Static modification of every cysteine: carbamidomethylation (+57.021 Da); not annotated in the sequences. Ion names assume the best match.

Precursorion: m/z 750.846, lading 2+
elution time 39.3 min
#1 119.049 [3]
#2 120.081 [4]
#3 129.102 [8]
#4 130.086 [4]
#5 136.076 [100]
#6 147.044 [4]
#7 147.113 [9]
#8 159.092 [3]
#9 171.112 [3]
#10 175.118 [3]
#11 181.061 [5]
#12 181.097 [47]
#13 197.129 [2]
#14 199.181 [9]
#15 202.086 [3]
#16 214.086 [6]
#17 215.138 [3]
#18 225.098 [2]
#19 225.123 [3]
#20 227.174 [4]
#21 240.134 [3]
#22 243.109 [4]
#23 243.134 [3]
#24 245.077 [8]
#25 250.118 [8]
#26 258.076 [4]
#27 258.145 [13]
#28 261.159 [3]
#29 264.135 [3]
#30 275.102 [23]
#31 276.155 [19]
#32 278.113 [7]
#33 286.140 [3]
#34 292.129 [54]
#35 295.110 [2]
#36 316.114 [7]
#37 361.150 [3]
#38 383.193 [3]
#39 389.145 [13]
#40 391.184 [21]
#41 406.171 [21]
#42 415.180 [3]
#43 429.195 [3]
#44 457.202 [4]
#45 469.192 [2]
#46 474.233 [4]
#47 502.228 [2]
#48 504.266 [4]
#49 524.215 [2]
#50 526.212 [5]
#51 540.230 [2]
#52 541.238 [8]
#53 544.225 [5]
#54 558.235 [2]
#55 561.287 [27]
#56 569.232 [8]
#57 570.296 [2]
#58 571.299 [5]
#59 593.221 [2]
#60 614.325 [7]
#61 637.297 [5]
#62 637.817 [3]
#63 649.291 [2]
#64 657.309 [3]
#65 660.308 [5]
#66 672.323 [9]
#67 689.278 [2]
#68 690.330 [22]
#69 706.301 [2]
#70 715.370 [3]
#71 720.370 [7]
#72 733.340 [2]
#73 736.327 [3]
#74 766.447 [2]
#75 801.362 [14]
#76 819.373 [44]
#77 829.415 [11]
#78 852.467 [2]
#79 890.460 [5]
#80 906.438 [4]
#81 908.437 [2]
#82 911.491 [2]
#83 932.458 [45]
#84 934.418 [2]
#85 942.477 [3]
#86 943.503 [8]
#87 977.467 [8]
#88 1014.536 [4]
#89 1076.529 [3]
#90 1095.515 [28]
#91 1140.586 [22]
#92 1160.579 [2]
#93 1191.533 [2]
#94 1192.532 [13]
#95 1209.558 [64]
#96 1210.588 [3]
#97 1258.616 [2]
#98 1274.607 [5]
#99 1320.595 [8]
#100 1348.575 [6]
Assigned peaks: y1 (147.113) | y2 (276.155) | y3 (391.184) | y4 (504.266) | y5 (561.287) | y6 (690.330) | y7 (819.373) | y8 (932.458) | y9 (1095.515) | y10 (1209.558) | b2 (292.129) | b3 (406.171) | b4 (569.232) | y1-18 (129.102) | y1-17 (130.086) | y2-18 (258.145) | y6-18 (672.323) | y7-18 (801.362) | y10-17 (1192.532) | y11-17 (1320.595) | y11-18^2+ (660.308) | b2-17 (275.102) | b3-17 (389.145) | a2 (264.135) | a4 (541.238) | int. GI (171.112) | int. IE-28 (215.138) | int. IE-18 (225.123) | int. QN (243.109) | int. IE (243.134) | int. DE (245.077) | int. NY-28 (250.118) | int. NY (278.113) | int. GID (286.140) | int. EEG (316.114) | int. EGID (415.180) | int. IEEG (429.195) | Imm-Y (136.076)
Peptide: YQNYIEEGIDEK
Confidence in the match: near certain
Mods: none
Elemental formula: C66H97N15O25
Intensity explained: 69%
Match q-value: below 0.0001
Protein: Putative zinc-finger domain-containing protein (SMACR_01242, A0A8S8ZDA1)
Taxon: Sordaria macrospora
Order not fixed by the main ion series: Y1-Q2

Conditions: Species sampled: Sordaria macrospora. The sample: strain: R19027 (wild type); genotype: wild type; genome: PRJNA391581; material: mycelium; time: 7 days; medium: BMM liquid medium; method: trypsin digestion, pH 8. The peptides result from digestion with trypsin.